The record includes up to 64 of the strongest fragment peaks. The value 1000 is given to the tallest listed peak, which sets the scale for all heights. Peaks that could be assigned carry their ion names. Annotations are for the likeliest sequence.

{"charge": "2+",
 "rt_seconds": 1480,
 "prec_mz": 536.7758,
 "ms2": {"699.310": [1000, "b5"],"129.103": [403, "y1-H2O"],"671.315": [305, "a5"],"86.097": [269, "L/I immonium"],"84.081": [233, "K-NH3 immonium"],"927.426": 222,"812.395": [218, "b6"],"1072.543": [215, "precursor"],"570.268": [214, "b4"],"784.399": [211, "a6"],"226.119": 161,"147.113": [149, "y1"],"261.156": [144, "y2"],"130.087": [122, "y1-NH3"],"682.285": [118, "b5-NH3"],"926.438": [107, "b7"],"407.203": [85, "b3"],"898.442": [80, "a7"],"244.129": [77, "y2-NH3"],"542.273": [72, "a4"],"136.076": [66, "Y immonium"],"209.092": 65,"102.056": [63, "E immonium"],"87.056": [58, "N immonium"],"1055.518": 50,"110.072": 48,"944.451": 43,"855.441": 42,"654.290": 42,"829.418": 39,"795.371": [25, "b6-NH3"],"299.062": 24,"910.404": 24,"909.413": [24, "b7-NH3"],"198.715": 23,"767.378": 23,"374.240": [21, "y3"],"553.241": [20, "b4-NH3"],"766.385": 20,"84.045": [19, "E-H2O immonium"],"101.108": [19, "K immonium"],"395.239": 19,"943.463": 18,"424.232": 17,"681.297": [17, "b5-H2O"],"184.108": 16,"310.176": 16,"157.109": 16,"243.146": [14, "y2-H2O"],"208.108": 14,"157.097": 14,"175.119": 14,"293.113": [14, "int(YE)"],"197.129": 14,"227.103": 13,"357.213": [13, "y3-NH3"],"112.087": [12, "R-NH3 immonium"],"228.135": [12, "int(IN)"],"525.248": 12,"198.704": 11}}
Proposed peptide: RSYYEINK
P(correct): 0.50
Other contenders: RSYYELNK (0.50)
Leucine and isoleucine cannot be told apart here.
Precursor neutral mass: 1071.537 Da

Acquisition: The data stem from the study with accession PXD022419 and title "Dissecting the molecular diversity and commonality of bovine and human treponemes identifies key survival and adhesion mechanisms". Experimental condition: organism: Treponema phagedenis; material: cell pellet. The digestion used trypsin. The data come from Q Exactive.